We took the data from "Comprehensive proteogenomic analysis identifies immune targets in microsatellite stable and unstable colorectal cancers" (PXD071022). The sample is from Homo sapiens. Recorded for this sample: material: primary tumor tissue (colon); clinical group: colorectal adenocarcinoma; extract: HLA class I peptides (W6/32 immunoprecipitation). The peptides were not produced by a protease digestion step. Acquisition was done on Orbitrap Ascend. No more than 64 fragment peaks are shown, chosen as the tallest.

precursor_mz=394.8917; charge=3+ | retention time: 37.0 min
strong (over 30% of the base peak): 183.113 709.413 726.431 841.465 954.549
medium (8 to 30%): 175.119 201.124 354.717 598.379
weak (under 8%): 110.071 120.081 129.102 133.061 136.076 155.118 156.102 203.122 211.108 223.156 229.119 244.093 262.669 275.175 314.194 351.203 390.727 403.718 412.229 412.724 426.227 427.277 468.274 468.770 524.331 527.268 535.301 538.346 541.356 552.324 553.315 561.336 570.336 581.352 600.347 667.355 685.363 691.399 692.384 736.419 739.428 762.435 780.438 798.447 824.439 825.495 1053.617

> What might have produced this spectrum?
1. EVIDQGPIRR [very strong, 99%]

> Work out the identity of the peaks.
| m/z | ion |
|---|---|
| 841.465 | y7 |
| 726.431 | y6 |
| 954.549 | y8 |
| 709.413 | y6-NH3 |
| 598.379 | y5 |
| 201.124 | a2 |
| 175.119 | y1 |
| 581.352 | y5-NH3 |
| 541.356 | y4 |
| 1053.617 | y9 |
| 524.331 | y4-NH3 |
| 468.770 | y8-H2O++ |
| 229.119 | b2 |
| 314.194 | y2-NH3 |
| 824.439 | y7-NH3 |
| 412.724 | y7-NH3++ |
| 412.229 | y7-H2O++ |
| 262.669 | y4-NH3++ |
| 211.108 | b2-H2O |
| 244.093 | int DQ |
| 427.277 | y3-NH3 |

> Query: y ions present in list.
y1, y4, y5, y6, y7, y8 and y9.

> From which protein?
Coiled-coil domain-containing protein 80 (CCDC80, Q76M96), residues 259 to 268.

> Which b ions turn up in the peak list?
b2.